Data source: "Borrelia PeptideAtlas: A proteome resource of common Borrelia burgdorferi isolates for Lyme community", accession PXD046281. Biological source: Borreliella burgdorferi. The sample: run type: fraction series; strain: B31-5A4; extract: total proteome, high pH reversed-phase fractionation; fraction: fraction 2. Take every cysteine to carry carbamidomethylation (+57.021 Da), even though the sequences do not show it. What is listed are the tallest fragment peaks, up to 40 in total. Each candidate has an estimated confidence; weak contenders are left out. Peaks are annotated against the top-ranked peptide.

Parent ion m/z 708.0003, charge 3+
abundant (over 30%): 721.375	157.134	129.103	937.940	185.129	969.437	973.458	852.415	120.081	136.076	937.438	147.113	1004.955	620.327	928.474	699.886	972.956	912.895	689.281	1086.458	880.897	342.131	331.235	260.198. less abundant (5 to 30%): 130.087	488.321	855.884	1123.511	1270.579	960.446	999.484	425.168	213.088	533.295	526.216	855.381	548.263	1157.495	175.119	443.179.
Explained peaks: 120.08 (imm F); 129.10 (y1-H2O); 130.09 (y1-NH3); 136.08 (imm Y); 147.11 (y1); 157.13 (a2); 185.13 (b2); 260.20 (y2); 331.24 (y3); 533.30 (y5); 620.33 (y6); 721.38 (y7); 852.42 (y8); 855.38 (y14++); 855.88 (y14++ 13C); 880.90 (y15-CH4SO++); 912.90 (y15++); 937.44 (y16-CH4SO++); 937.94 (y16-CH4SO++ 13C); 960.45 (b8); 969.44 (y16++); 972.96 (y17-CH4SO++); 973.46 (y17-CH4SO++ 13C); 999.48 (y9); 1004.96 (y17++); 1123.51 (b9); 1270.58 (b10)
Proposed peptides: {"LALDM(ox)ERDYFMTSSDALK": "99%"}
Elemental formula: C91H144N22O32S2
Share of listed intensity explained: 78%
Cleavages seen: 13 of 17
Measured neutral mass: 2120.979 Da
Stretches of unproven order: M5-D8, S14-D15